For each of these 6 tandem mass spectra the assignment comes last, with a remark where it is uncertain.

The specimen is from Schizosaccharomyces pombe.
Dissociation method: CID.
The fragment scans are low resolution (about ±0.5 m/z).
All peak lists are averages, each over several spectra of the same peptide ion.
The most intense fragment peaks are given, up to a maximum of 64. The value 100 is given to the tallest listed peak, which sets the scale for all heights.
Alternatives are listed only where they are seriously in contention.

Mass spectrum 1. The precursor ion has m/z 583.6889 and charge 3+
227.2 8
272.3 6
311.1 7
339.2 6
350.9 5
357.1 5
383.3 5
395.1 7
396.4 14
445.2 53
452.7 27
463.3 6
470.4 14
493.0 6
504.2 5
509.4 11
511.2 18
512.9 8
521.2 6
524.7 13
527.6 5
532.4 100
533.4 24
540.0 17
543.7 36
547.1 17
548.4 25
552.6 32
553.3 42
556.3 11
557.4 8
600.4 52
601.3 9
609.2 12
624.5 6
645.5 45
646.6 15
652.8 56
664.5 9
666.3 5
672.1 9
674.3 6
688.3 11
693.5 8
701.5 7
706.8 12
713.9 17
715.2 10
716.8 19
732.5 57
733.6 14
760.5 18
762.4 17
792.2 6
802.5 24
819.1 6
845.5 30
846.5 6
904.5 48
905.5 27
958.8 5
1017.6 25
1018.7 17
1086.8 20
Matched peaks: 445.2 is y4; 532.4 is y5; 645.5 is y6; 732.5 is y7; 845.5 is y8; 958.8 is y9; 396.4 is b7^2; 904.5 is b8; 452.7 is b8^2; 1017.6 is b9; 509.4 is b9^2; 553.3 is b10^2; 652.8 is b12^2; 688.3 is b13^2; 543.7 is b10-H2O^2; 600.4 is b11-H2O^2; 533.4 is y5 M+1; 646.6 is y6 M+1; 733.6 is y7 M+1; 846.5 is y8 M+1; 905.5 is b8 M+1; 1018.7 is b9 M+1
Candidate: IPELQPLIISISANLK
Posterior probability: 90%
Modified residues: none
Chemical formula: C81H141N19O23
Backbone bonds with an ion: 7 of 15

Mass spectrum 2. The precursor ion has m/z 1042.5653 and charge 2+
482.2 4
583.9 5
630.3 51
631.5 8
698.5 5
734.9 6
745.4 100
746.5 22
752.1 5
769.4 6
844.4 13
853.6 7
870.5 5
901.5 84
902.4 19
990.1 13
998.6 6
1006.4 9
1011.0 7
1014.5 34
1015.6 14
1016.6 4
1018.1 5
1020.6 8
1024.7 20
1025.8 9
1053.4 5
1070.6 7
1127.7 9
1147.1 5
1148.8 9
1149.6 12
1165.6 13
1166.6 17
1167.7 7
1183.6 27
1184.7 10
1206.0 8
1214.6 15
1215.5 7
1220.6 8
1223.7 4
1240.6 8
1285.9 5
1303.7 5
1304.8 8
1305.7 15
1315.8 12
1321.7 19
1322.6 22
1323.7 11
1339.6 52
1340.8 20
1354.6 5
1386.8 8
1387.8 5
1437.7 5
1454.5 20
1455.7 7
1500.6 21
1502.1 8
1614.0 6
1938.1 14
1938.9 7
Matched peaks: 630.3 is y6; 745.4 is y7; 844.4 is y8; 901.5 is y9; 1014.5 is y10; 1127.7 is y11; 1214.6 is y12; 1315.8 is y13; 1386.8 is y14; 1500.6 is y15; 1614.0 is y16; 698.5 is b6; 769.4 is b7; 870.5 is b8; 1070.6 is b10; 1183.6 is b11; 1240.6 is b12; 1339.6 is b13; 1454.5 is b14; 1938.1 is b19; 752.1 is b7-NH3; 1053.4 is b10-NH3; 1165.6 is b11-H2O; 1166.6 is b11-NH3; 1223.7 is b12-NH3; 1321.7 is b13-H2O; 1322.6 is b13-NH3; 1437.7 is b14-NH3; 746.5 is y7 M+1; 902.4 is y9 M+1; 1015.6 is y10 M+1; 1167.7 is b11-NH3 M+1; 1184.7 is b11 M+1; 1215.5 is y12 M+1; 1323.7 is b13-NH3 M+1; 1387.8 is y14 M+1; 1455.7 is b14 M+1; 1938.9 is b19 M+1
Candidate: NENLINATSLLGVDPSSLVK
Posterior probability: 99%
Modified residues: none
Chemical formula: C90H154N24O32
Backbone bonds with an ion: 12 of 19

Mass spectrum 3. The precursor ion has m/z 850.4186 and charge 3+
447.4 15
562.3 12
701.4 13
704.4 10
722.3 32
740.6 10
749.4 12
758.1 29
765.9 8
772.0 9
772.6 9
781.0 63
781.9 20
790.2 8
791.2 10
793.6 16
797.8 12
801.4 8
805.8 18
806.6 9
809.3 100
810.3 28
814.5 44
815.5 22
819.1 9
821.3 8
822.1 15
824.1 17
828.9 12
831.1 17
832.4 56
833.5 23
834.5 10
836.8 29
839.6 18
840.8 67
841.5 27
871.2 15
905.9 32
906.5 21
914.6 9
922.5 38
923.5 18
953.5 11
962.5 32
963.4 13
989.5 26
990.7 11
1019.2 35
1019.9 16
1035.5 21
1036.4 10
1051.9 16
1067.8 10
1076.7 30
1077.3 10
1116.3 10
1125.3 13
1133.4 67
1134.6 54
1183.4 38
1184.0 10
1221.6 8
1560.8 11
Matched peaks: 562.3 is y5; 722.3 is y6; 809.3 is y7; 922.5 is y8; 1035.5 is y9; 1221.6 is y11; 1560.8 is y14; 781.0 is y14^2; 905.9 is y16^2; 962.5 is y17^2; 1019.2 is y18^2; 1076.7 is y19^2; 1133.4 is y20^2; 1183.4 is y21^2; 989.5 is b9; 758.1 is b14^2; 814.5 is b15^2; 871.2 is b16^2; 914.6 is b17^2; 1051.9 is b19^2; 1116.3 is b20^2; 772.0 is y14-H2O^2; 953.5 is y17-H2O^2; 810.3 is y7 M+1; 923.5 is y8 M+1; 1036.4 is y9 M+1
Candidate: SPVNDLLIHPNQGELLSC[Carbamidomethyl]DQSGR
Posterior probability: 99%
Modified residues: carbamidomethylation on C18
Chemical formula: C106H173N33O38S
Backbone bonds with an ion: 15 of 22

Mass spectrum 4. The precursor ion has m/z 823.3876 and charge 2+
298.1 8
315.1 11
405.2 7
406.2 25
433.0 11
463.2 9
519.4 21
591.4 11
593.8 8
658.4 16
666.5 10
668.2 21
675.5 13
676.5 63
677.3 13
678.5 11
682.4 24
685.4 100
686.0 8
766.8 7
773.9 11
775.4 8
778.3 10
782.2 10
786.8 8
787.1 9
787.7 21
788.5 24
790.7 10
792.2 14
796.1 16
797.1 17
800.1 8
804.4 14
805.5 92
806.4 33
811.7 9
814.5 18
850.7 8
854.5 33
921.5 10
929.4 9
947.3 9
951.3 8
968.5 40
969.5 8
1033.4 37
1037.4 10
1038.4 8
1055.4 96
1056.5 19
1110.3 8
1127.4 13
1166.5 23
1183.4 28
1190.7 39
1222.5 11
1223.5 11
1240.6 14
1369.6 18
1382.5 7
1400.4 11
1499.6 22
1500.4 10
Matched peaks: 406.2 is y3; 519.4 is y4; 682.4 is y5; 854.5 is y7; 968.5 is y8; 1055.4 is y9; 1183.4 is y10; 1369.6 is y11; 685.4 is y11^2; 766.8 is y12^2; 463.2 is b3; 591.4 is b4; 792.2 is b6; 1127.4 is b9; 1240.6 is b10; 1400.4 is b11; 1499.6 is b12; 951.3 is y8-NH3; 1037.4 is y9-H2O; 1166.5 is y10-NH3; 676.5 is y11-H2O^2; 775.4 is b6-NH3; 947.3 is b8-NH3; 1110.3 is b9-NH3; 1222.5 is b10-H2O; 1382.5 is b11-H2O; 814.5 is precursor-H2O^2; 969.5 is y8 M+1; 1056.5 is y9 M+1; 1500.4 is b12 M+1
Candidate: LYWQSNGDYLC[Carbamidomethyl]VK
Posterior probability: 99%
Modified residues: carbamidomethylation on C11
Chemical formula: C75H108N18O22S
Backbone bonds with an ion: 11 of 12

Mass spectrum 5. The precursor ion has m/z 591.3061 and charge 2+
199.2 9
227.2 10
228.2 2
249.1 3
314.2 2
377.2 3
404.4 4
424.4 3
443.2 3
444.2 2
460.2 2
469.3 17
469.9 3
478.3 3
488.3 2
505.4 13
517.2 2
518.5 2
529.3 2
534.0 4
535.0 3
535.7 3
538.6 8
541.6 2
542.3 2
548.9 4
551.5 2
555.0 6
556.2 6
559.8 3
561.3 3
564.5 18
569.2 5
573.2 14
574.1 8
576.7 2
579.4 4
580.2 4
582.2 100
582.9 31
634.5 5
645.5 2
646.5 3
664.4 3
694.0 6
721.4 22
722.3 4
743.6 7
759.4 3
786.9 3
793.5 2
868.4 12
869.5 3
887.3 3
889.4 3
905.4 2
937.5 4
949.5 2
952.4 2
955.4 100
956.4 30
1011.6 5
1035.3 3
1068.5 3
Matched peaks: 377.2 is y3; 721.4 is y6; 868.4 is y7; 955.4 is y8; 478.3 is y8^2; 1068.5 is y9; 227.2 is b2; 314.2 is b3; 488.3 is y4-H2O; 937.5 is y8-H2O; 469.3 is y8-H2O^2; 443.2 is b4-H2O; 889.4 is b8-NH3; 199.2 is a2; 582.2 is precursor-H2O^2; 722.3 is y6 M+1; 869.5 is y7 M+1; 956.4 is y8 M+1
Candidate: ILSFSQETEK
Posterior probability: 99%
Modified residues: none
Chemical formula: C52H84N12O19
Backbone bonds with an ion: 5 of 9

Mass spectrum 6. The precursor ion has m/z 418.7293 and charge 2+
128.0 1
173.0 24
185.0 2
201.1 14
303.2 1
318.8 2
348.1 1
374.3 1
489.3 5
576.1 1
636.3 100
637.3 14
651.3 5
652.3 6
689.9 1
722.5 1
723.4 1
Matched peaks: 374.3 is y3; 489.3 is y4; 636.3 is y5; 201.1 is b2; 173.0 is a2; 637.3 is y5 M+1
Candidate: SIFDINK
Posterior probability: 55%
Other candidates: LSFDNIK, probability 40%
The fragments do not clearly separate these candidates.